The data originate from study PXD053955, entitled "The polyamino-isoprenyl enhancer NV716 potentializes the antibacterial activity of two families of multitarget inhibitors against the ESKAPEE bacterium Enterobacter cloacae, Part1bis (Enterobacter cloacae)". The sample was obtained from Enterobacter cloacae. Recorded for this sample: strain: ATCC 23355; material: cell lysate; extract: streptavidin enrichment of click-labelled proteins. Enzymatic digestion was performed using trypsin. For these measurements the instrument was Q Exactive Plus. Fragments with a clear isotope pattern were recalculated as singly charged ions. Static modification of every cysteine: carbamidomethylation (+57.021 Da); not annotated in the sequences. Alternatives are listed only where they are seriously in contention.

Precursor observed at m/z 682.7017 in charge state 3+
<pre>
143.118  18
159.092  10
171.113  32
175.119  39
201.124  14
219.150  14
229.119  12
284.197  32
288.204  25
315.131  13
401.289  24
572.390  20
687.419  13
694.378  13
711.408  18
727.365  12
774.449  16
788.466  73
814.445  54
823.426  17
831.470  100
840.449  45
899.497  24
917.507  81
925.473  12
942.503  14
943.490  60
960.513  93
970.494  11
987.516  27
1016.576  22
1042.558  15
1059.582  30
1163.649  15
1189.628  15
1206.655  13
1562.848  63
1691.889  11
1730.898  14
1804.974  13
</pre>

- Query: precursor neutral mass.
  2045.083 Da, which is the difference m/z − 1.00728 multiplied by 3.

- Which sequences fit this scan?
  VALIENAEFVEGSDK(carb)LLR, probability 90%

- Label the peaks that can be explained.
  y1 (175.119), y2 (288.204), y3 (401.289), y4 (572.390), y5 (687.419), y6 (774.449), y7 (831.470), y8 (960.513), y9 (1059.582), y10 (1206.655), b2 (171.113), b3 (284.197), b7 (711.408), b8 (840.449), b9 (987.516), y7-NH3 (814.445), y8-H2O (942.503), y8-NH3 (943.490), y9-NH3 (1042.558), y10-NH3 (1189.628), b7-NH3 (694.378), b8-NH3 (823.426), b9-NH3 (970.494), a2 (143.118), VE-CO internal (201.124), VE internal (229.119), ENA internal (315.131)

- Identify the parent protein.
  Methionine--tRNA ligase (metG, A0ABD0BNS1), residues 586 to 603; it is shared, with other genes numbering 1.

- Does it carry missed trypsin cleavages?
  None.

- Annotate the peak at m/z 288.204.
  m/z 288.204 represents y2, namely the last 2 residues (LR), charge 1+.

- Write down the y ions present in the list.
  y1, y2, y3, y4, y5, y6, y7, y8, y9 and y10.